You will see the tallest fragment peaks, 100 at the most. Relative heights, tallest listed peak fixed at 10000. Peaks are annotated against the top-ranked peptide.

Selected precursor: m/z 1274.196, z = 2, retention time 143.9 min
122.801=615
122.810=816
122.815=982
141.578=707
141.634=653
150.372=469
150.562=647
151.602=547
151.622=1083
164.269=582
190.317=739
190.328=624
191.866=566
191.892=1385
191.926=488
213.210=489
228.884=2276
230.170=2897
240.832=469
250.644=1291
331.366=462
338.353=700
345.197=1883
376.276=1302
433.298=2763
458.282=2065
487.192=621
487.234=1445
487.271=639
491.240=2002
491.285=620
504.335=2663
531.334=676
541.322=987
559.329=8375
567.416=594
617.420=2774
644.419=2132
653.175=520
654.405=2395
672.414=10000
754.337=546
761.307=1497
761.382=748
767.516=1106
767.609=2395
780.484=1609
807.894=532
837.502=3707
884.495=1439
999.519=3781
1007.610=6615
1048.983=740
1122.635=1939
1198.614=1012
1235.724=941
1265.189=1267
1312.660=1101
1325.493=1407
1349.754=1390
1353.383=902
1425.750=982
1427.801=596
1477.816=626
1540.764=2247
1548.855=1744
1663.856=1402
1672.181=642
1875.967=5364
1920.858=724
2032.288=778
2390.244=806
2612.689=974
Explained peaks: y1 = 376.276 | y2 = 433.298 | y3 = 504.335 | y4 = 617.420 | y5 = 780.484 | y6 = 837.502 | y8 = 1007.610 | y9 = 1122.635 | y10 = 1235.724 | y11 = 1349.754 | y12 = 1477.816 | y13 = 1548.855 | y16 = 1875.967 | b1 = 345.197 | b2 = 458.282 | b3 = 559.329 | b4 = 672.414 | b6 = 884.495 | b7 = 999.519 | b9 = 1198.614 | b10 = 1312.660 | b11 = 1425.750 | b12 = 1540.764 | b3-18 = 541.322 | b4-18 = 654.405 | a3 = 531.334 | a4 = 644.419 | parent-18^2 = 1265.189 | tag ion = 230.170
Match: [+229.1629]-DLTIPDDAQNLDGLGYLAGK[+229.1629] (99%)
PTMs: a TMT 6/10/11-plex tag on the N-terminus and a TMT 6/10/11-plex tag on K20; Calculated mass: 2546.3634 Da; Matched intensity: 66%; Protein: Glucose-6-phosphate isomerase (pgi, A0A807RKA1); Organism: Lacticaseibacillus rhamnosus; Stretches of unproven order: P5-D6, G13-L14

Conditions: Organism: Lacticaseibacillus rhamnosus. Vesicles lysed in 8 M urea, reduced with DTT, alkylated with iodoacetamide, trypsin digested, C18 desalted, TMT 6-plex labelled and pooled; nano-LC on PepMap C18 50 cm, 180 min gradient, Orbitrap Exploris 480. Recorded for this sample: strain: BS-Pro-8 (KCTC 15876BP); material: bacterial vesicles (extracellular vesicles and cell-derived vesicles, pooled); method: TMT 6-plex, nano-LC C18, Orbitrap Exploris 480; tmt channels: extracellular vesicles and cell-derived vesicles. Protease: trypsin. Which fragmentation method? HCD.